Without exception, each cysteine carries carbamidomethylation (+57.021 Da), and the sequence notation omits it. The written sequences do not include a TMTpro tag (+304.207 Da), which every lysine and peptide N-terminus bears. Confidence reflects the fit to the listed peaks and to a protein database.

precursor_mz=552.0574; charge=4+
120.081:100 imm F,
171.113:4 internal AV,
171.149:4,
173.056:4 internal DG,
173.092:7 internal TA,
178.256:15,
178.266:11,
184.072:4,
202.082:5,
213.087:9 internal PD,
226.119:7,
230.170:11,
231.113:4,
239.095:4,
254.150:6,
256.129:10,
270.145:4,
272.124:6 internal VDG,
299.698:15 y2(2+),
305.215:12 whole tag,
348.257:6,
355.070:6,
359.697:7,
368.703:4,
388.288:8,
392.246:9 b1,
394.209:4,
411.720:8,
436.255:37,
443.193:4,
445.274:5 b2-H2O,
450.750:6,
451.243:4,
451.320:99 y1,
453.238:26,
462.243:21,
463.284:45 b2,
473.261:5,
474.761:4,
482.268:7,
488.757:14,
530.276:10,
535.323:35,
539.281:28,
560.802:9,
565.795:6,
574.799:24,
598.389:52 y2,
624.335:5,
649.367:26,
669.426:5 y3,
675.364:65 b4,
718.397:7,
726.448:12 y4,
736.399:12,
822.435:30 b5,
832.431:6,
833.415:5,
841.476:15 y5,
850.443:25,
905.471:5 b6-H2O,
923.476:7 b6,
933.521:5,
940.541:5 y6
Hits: {"SAPDFTATAVVDGAFK": "near certain, 99%"}
PTMs: only the fixed ones; Theoretical neutral mass: 2204.1974 Da; Error: +1.4 ppm; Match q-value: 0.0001; Precursor neutral mass: 2204.200 Da; Order not shown by the fragments: P3-D4, A7-V10

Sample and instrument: The sample analysed here came from Mus musculus. Recorded for this sample: material: heart. The sample was digested using trypsin. The fragmentation method was HCD, and the measurements were made on Orbitrap Fusion Lumos.